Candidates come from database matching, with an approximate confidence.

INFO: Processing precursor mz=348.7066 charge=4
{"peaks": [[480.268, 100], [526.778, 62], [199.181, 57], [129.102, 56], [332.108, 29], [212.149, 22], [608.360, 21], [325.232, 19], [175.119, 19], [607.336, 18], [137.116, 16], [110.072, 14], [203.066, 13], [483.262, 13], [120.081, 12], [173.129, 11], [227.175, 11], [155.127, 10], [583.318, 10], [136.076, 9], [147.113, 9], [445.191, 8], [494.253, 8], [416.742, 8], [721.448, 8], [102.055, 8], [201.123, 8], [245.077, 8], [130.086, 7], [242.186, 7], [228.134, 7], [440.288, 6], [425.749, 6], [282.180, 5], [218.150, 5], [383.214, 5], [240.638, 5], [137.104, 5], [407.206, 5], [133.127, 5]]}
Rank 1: LILSDELKPAHR
Conf.: 99%
Alternative assignments: none found
Molecular formula: C62H106N18O18; Calculated mass: 1390.7932 Da; Protein's organism: Homo sapiens; Precursor neutral mass: 1390.797 Da; Order taken from the database: A10-H11
Peaks accounted for:
102.06,imm E
110.07,imm H
173.13,int(LS-CO)
175.12,y1
199.18,a2
201.12,int(LS)
203.07,int(SD)
227.18,b2
240.64,y4²⁺
242.19,int(LK)
245.08,int(DE)
332.11,int(SDE)
383.21,y3
416.74,y7-H2O²⁺
425.75,y7²⁺
445.19,int(LSDE)
480.27,y4
483.26,y8²⁺
526.78,y9²⁺
583.32,y10²⁺
608.36,y5
721.45,y6

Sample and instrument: Organism of origin: Homo sapiens. Experimental condition: extract: whole proteome; method: triplex SILAC (light/medium/heavy), basic reversed-phase fractionation, Q Exactive; silac mix: light DMSO, medium lenalidomide 1 uM, heavy lenalidomide 10 uM; fraction: 09. Digestion: trypsin. Fragmentation was done with HCD.